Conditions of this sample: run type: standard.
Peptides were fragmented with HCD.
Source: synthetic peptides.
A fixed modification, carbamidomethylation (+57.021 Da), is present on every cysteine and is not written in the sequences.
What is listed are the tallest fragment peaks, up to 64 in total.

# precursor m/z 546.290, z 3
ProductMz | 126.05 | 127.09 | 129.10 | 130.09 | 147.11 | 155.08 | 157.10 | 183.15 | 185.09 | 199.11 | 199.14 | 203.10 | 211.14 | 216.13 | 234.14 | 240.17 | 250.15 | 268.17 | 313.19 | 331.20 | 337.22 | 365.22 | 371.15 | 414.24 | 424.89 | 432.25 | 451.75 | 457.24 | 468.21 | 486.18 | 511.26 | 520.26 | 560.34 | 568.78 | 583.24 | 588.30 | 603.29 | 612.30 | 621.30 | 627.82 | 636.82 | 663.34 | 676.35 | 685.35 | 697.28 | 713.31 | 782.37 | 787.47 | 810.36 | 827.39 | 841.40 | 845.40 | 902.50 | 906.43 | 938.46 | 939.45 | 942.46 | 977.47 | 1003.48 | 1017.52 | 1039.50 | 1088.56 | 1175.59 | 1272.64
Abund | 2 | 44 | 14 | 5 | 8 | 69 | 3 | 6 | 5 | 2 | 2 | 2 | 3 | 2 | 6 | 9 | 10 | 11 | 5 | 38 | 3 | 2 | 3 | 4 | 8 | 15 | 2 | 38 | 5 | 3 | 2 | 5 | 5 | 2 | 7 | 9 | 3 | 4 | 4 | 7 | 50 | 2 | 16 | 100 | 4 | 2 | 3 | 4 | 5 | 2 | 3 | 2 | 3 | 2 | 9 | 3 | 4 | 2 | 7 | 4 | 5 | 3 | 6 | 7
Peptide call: GPLPPSADDNLKTPSK
Certainty: 0.99
Mods: none; Formula: C71H117N19O25; Share of listed intensity explained: 86%; Cleavages seen: 13 of 15; Measured neutral mass: 1635.848 Da
Explained peaks: 147.11 y1 | 234.14 y2 | 331.20 y3 | 432.25 y4 | 560.34 y5 | 787.47 y7 | 902.50 y8 | 451.75 y8++ | 1017.52 y9 | 1088.56 y10 | 1175.59 y11 | 588.30 y11++ | 1272.64 y12 | 636.82 y12++ | 685.35 y13++ | 457.24 y13+++ | 155.08 b2 | 268.17 b3 | 365.22 b4 | 129.10 y1-H2O | 130.09 y1-NH3 | 216.13 y2-H2O | 313.19 y3-H2O | 157.10 y3-H2O++ | 414.24 y4-H2O | 627.82 y12-H2O++ | 676.35 y13-H2O++ | 250.15 b3-H2O | 127.09 a2 | 240.17 a3 | 337.22 a4 | 183.15 internal PL-CO | 185.09 internal PS | 199.11 internal TP | 211.14 internal PL | 371.15 internal PSAD | 468.21 internal PPSAD | 486.18 internal PSADD | 583.24 internal PPSADD